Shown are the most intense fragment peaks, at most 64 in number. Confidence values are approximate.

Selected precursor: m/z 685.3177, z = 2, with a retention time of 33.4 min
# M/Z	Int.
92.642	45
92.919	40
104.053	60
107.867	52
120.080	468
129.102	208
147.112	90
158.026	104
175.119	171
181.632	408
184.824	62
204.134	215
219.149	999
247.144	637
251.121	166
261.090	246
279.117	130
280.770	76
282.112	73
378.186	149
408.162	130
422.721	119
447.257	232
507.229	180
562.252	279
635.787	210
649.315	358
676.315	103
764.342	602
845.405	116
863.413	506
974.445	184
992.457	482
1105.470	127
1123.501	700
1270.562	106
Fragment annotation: 219.15 -> a2 | 1123.50 -> y10 | 247.14 -> b2 | 764.34 -> y7 | 863.41 -> y8 | 992.46 -> y9 | 120.08 -> immonium F | 649.32 -> y6 | 562.25 -> y10++ | 261.09 -> ME internal | 447.26 -> y4 | 204.13 -> y2 | 635.79 -> y11++ | 129.10 -> y1-H2O | 974.45 -> y9-H2O | 507.23 -> b4 | 251.12 -> FM-CO internal | 378.19 -> b3 | 408.16 -> FME internal | 279.12 -> FM internal | 845.41 -> y8-H2O | 1270.56 -> y11 | 676.32 -> p-H2O++ | 147.11 -> y1 | 104.05 -> immonium M
Ranked matches:
  VFMEVDSDKDGK (confident)
Modified residues: none; Precursor mass error: -1.7 ppm; Explained intensity: 86%; Bonds covered: 9 of 11; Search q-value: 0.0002; Neutral mass: 1368.621 Da; Order not shown by the fragments: S7-D8, K9-D10

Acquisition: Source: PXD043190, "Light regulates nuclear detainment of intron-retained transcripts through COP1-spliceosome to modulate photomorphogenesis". The sample under study is from Arabidopsis thaliana. The sample: genotype: DCS3 overexpression (HA tag); treatment: immunoprecipitation bait DCS3 (HA tag). Digested with trypsin. Note that the data were acquired on Orbitrap Fusion with HCD fragmentation.